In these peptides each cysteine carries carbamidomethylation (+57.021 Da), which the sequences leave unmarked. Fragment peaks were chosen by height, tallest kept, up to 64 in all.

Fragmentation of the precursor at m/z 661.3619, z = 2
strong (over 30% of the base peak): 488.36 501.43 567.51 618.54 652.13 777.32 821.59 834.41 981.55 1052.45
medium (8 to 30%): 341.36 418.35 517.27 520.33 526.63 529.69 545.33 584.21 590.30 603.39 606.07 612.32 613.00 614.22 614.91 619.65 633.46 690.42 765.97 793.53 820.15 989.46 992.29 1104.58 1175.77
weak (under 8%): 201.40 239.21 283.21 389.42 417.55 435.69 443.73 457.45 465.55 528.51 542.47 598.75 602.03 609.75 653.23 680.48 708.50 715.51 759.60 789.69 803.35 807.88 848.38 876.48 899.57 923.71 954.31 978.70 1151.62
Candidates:
1. GLVAFGYIPADAK, near certain, 99%
Share of listed intensity explained: 66%
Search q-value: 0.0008
Precursor neutral mass: 1320.709 Da
Stretches of unproven order: G1-L2, P9-A10
Assigned peaks: b_4 (341.36), y_7++ (389.42), b_5 (488.36), y_5 (501.43), b_6 (545.33), y_11-H2O++ (567.51), y_6 (614.22), precursor-H2O++ (652.13), a_7 (680.48), b_7-H2O (690.42), b_7 (708.50), y_7 (777.32), a_8 (793.53), b_8-H2O (803.35), b_8 (821.59), y_8 (834.41), y_9 (981.55), b_10 (989.46), y_10 (1052.45), b_11 (1104.58), y_11 (1151.62), b_12 (1175.77)

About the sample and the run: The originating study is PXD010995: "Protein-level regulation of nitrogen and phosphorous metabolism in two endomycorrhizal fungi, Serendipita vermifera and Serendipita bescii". The analysed material came from Serendipita vermifera MAFF 305830. Conditions of this sample: method: 2D LC-MS/MS, LTQ Orbitrap. The peptides come from proteins digested with trypsin. Fragment tolerance: 0.5 m/z.